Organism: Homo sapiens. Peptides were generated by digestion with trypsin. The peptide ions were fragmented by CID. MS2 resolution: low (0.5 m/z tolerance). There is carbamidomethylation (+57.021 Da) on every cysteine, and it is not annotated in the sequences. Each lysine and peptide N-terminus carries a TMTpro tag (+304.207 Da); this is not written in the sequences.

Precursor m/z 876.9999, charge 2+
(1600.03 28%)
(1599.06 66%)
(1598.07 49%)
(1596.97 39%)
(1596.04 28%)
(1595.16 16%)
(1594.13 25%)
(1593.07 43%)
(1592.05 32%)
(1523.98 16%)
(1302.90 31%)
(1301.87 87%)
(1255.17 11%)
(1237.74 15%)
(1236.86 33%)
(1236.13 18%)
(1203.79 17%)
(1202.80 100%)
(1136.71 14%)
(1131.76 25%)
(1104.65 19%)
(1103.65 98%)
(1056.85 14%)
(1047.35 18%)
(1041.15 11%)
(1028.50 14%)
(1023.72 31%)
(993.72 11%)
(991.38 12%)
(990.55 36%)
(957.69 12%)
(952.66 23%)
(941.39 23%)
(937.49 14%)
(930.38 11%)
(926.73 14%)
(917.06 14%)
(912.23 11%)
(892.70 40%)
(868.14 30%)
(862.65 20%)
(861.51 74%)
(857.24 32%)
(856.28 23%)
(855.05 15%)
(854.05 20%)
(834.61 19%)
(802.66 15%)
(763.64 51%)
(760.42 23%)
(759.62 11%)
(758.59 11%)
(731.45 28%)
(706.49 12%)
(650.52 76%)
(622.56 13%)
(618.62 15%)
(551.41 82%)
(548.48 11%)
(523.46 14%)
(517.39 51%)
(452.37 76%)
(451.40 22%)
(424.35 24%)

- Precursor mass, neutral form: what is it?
  With 1.00728 as the proton mass, (m/z − 1.00728) × 2 = 1751.985 Da.

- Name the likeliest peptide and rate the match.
  FVVLETGGEAGITR
Confidence: high, 99%
Other candidates: n/a

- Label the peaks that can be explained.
  1202.80 (y12); 1103.65 (y11); 1301.87 (y13); 551.41 (b2); 452.37 (b1); 650.52 (b3); 861.51 (y9); 517.39 (y5); 763.64 (b4); 892.70 (b5); 990.55 (y10); 1236.86 (b9); 1302.90 (y13 isotope); 868.14 (parent-H2O^2+); 424.35 (a1); 760.42 (y8); 862.65 (y9 isotope); 1104.65 (y11 isotope); 1203.79 (y12 isotope); 1237.74 (b9 isotope); 523.46 (a2); 622.56 (a3); 991.38 (y10 isotope); 993.72 (b6)

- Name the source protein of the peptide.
  Zinc finger CCCH-type antiviral protein 1 (ZC3HAV1, Q7Z2W4), residues 49 to 62.